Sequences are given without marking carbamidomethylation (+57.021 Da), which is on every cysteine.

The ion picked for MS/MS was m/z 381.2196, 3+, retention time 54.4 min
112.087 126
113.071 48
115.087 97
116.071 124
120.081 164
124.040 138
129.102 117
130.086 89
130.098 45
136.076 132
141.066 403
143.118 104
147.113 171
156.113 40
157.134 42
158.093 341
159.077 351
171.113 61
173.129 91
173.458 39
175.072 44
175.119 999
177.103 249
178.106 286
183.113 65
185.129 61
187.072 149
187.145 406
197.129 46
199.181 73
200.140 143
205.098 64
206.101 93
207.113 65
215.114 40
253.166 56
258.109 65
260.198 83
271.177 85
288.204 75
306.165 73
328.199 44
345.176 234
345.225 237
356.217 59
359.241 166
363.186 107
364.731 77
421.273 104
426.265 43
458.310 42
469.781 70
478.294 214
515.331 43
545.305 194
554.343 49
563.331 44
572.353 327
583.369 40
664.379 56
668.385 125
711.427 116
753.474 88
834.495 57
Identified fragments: 112.087: imm R-NH3, 158.093: y1-NH3, 159.077: a2, 175.119: y1, 187.072: b2, 271.177: y2-NH3, 288.204: y2, 328.199: y3-NH3, 345.225: y3, 356.217: y7-NH3^2, 364.731: y7^2, 421.273: y8^2, 458.310: y4, 469.781: y9-NH3^2, 478.294: y9^2, 515.331: y5, 572.353: y6, 711.427: y7-NH3
Top hit: GENLRGGLGLR
Match confidence: low, 50%
Runners-up: GENIRGGLGLR [low, 50%]
Observed mass: 1140.637 Da

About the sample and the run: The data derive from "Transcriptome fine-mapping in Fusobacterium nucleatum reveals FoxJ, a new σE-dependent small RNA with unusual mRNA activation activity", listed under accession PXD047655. The sample was obtained from Fusobacterium nucleatum subsp. nucleatum ATCC 23726. The protease used was trypsin. Acquisition: HCD on Orbitrap Fusion.